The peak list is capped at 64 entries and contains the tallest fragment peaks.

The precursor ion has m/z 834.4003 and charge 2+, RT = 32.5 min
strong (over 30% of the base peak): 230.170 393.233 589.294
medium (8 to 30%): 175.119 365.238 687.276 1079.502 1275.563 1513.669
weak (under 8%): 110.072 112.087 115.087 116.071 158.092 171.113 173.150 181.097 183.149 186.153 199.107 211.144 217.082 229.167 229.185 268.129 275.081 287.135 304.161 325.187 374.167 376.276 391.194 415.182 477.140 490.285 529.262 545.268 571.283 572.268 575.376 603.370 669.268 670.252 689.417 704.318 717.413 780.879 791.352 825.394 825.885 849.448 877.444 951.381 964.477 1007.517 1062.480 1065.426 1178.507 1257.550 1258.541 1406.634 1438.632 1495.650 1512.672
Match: [TMT6plex]-YPLNC[Carbamidomethyl]SDPTSER 99%
Modifications: a TMT 6/10/11-plex tag on the N-terminus and carbamidomethylation on C5 | Formula: C67[13C]4H111N18[15N]O25S | Theoretical neutral mass: 1666.7824 Da | Bonds covered: 10 of 11 | Source protein: Tyrosine-protein phosphatase non-receptor type 6 (Ptpn6, P81718) | Location: 100-111 | Protein's organism: Rattus norvegicus | Observed mass: 1666.786 Da | Order not fixed by the main ion series: P8-T9
Ions assigned:
mz,ion
112.087,imm(R-NH3)
158.092,y1-NH3
171.113,PT-CO internal
175.119,y1
181.097,PT-H2O internal
183.149,PL-CO internal
199.107,PT internal
211.144,PL internal
217.082,SE internal
230.170,cleaved tag
275.081,NC[Carbamidomethyl] internal
287.135,y2-NH3
304.161,y2
325.187,PLN internal
365.238,a1
374.167,y3-NH3
391.194,y3
393.233,b1
415.182,PTSE internal
477.140,NC[Carbamidomethyl]SD internal
490.285,b2
571.283,y5-H2O
572.268,y5-NH3
575.376,a3
589.294,y5
603.370,b3
687.276,PLNC[Carbamidomethyl]SD internal
689.417,a4
704.318,y6
717.413,b4
791.352,y7
825.394,precursor-H2O^2
825.885,precursor-NH3^2
849.448,a5
877.444,b5
951.381,y8
964.477,b6
1062.480,b7-NH3
1065.426,y9
1079.502,b7
1178.507,y10
1257.550,y11-H2O
1258.541,y11-NH3
1275.563,y11

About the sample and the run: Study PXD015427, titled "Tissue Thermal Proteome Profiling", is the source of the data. The sample was obtained from Rattus norvegicus. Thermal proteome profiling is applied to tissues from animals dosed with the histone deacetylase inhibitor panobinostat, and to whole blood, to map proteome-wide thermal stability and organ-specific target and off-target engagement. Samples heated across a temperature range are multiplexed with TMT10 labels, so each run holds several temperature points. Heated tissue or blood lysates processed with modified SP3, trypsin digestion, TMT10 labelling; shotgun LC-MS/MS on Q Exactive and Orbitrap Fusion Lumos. The digestion used trypsin. Fragmentation mode: HCD.